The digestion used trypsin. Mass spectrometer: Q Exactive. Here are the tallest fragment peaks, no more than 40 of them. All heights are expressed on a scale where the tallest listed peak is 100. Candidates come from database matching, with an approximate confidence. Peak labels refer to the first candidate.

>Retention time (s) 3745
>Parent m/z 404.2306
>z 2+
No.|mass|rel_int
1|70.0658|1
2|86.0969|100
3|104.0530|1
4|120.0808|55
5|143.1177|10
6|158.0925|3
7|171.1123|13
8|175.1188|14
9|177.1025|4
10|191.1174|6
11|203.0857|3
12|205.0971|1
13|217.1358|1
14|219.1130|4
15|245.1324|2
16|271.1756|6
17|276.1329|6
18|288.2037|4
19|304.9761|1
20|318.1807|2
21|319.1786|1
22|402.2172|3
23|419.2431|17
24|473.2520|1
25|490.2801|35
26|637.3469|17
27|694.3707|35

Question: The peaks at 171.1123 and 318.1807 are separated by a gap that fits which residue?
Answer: Observed difference: 147.0684. Matching residue: phenylalanine (F). Residue mass: 147.0684.

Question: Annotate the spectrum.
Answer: 86.0969 is immonium L/I; 104.0530 is immonium M; 120.0808 is immonium F; 143.1177 is a2; 158.0925 is y1-NH3; 171.1123 is b2; 175.1188 is y1; 177.1025 is GF-CO internal; 191.1174 is FA-CO internal; 203.0857 is AM internal; 205.0971 is GF internal; 217.1358 is ML-CO internal; 219.1130 is FA internal; 245.1324 is ML internal; 271.1756 is y2-NH3; 276.1329 is GFA internal; 288.2037 is y2; 318.1807 is b3; 319.1786 is y5(2+); 402.2172 is y3-NH3; 419.2431 is y3; 473.2520 is y4-NH3; 490.2801 is y4; 637.3469 is y5; 694.3707 is y6

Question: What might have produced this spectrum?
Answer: LGFAMLR
Estimated probability: 0.99
Next best: -

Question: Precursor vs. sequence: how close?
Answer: Compared with the calculated m/z (404.2309), the error amounts to -0.8 ppm.